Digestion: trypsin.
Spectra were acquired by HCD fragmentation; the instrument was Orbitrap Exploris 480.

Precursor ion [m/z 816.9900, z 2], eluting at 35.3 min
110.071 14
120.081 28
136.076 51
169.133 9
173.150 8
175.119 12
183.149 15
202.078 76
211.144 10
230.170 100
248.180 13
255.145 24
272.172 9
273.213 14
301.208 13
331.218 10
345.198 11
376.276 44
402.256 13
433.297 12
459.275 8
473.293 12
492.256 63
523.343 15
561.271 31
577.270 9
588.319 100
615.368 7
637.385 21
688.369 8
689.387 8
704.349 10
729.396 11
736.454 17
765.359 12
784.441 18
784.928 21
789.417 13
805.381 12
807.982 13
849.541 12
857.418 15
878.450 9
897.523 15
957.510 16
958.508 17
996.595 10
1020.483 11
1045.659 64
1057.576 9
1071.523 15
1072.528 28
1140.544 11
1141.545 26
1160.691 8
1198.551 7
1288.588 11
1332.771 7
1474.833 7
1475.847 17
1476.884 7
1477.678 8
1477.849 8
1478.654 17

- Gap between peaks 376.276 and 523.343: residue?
  The spacing comes out at 147.067. That corresponds to phenylalanine (F), residue mass 147.068.

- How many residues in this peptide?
  11 residues in total.

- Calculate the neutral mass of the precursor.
  M = (m/z − 1.00728) × 2 = 1631.965 Da.

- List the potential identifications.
  [TMT6plex]-ATADPVIVNFK[TMT6plex]
Est. probability: 0.99

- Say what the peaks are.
  immonium F (120.081); whole tag (230.170); a1 (273.213); b1 (301.208); y1 (376.276); b2 (402.256); b3 (473.293); y2 (523.343); b4 (588.319); y3 (637.385); y4 (736.454); b6 (784.441); p-H2O++ (807.982); y5 (849.541); b7 (897.523); b8 (996.595); y7 (1045.659); y8 (1160.691); y10 (1332.771)